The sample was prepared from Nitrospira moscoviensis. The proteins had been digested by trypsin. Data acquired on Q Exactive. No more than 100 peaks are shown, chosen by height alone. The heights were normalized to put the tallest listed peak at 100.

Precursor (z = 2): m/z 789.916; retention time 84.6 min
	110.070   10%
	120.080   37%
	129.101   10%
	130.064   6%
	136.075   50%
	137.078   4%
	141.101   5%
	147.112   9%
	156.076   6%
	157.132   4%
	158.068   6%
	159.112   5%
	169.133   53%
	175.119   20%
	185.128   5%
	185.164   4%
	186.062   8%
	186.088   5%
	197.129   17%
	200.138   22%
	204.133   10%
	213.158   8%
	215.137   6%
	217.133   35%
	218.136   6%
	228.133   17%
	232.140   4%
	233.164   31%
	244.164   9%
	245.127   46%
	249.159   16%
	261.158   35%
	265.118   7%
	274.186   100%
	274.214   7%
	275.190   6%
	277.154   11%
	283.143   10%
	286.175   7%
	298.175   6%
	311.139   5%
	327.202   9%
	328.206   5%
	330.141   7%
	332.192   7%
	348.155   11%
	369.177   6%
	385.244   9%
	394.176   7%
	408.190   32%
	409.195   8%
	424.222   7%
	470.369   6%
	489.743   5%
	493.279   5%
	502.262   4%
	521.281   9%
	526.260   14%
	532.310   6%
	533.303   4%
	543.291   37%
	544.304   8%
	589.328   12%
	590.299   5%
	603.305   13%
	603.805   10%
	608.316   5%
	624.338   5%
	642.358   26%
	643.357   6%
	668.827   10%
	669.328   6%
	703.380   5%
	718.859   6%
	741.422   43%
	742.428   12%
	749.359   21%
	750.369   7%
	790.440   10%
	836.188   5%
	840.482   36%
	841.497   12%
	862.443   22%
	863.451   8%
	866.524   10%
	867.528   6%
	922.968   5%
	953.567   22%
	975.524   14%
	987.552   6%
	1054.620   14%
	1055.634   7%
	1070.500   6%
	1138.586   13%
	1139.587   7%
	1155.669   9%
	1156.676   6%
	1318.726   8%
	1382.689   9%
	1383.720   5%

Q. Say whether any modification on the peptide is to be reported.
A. Modified: yes (carbamidomethylation on C8).

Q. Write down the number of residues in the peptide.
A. The peptide has 15 residues.

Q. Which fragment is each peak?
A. 147.112 -> y1 +K | 204.133 -> y2 +G | 332.192 -> y4 +GA | 532.310 -> y6 +SL | 589.328 -> y7 +G | 749.359 -> y8 +C(cam) | 862.443 -> y9 +L | 975.524 -> y10 +I | 1138.586 -> y11 +Y | 197.129 -> b2 +PV | 129.101 -> y1-H2O | 169.133 -> a2 | 186.088 -> int. GAG | 408.190 -> int. PFY | 120.080 -> F immonium | 136.075 -> Y immonium | 137.078 -> Y immonium+i | 409.195 -> int. PFY+i | 750.369 -> y8+i | 863.451 -> y9+i | 1139.587 -> y11+i

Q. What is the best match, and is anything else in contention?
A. PVPFYILC(cam)GSLGAGK, firm, 98%
Apparently also in the isolation window: LFYTTLVVVPGDVR, charge 2, m/z 789.95; its peaks: 175.119 -> y1 | 261.158 -> b2 | 274.186 -> y2 | 424.222 -> b3 | 642.358 -> y6 | 741.422 -> y7 | 953.567 -> y9 | 1054.620 -> y10 | 1155.669 -> y11 | 1318.726 -> y12